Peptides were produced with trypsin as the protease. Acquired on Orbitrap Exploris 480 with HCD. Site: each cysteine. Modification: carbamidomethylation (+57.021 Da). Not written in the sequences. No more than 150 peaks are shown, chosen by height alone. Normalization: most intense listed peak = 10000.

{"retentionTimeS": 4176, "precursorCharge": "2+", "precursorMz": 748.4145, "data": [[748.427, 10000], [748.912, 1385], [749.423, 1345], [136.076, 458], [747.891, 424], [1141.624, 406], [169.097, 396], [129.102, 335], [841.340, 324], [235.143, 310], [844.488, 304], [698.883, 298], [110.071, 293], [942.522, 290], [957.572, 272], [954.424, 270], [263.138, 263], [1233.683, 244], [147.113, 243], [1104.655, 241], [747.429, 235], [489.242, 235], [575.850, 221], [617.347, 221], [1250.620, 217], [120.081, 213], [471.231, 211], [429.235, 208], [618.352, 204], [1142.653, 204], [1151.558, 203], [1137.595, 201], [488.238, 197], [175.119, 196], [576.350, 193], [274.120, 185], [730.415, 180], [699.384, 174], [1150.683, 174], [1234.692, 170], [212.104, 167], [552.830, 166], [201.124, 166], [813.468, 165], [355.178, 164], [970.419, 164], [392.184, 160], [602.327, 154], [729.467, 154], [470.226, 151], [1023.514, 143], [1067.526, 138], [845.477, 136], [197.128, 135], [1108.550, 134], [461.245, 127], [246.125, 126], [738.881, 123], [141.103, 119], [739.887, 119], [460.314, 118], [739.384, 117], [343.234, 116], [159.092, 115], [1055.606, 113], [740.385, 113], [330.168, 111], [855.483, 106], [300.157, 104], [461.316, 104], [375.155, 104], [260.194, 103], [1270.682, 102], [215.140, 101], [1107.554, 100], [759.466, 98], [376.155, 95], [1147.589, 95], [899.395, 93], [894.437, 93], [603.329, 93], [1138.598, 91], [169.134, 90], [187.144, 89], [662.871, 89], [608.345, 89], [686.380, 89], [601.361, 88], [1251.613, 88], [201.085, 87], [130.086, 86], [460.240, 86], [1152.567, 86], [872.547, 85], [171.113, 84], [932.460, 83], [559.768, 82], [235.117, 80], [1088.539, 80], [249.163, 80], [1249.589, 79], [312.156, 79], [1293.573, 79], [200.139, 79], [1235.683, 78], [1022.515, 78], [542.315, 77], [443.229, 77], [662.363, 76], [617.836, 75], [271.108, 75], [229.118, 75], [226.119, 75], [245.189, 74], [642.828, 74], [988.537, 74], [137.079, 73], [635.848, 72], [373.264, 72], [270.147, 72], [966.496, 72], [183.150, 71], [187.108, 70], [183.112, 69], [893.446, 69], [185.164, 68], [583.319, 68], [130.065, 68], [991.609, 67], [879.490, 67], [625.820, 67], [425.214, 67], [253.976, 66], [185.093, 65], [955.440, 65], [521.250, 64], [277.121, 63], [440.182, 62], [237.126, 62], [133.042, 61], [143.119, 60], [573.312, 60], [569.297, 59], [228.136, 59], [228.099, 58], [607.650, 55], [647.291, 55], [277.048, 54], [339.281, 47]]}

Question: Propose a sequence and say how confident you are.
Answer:
  VYEFLDKLDVVR (secure, 99%)

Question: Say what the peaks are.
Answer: 136.076 immonium Y | 235.143 a2 | 844.488 y7 | 698.883 y11^2 | 957.572 y8 | 263.138 b2 | 1233.683 y10 | 1104.655 y9 | 617.347 y10^2 | 120.081 immonium F | 175.119 y1 | 699.384 y11^2 isotope | 1234.692 y10 isotope | 552.830 y9^2 | 392.184 b3 | 729.467 y6 | 608.345 y10-H2O^2 | 601.361 y5 | 137.079 immonium Y isotope | 521.250 b4-H2O | 440.182 int YEF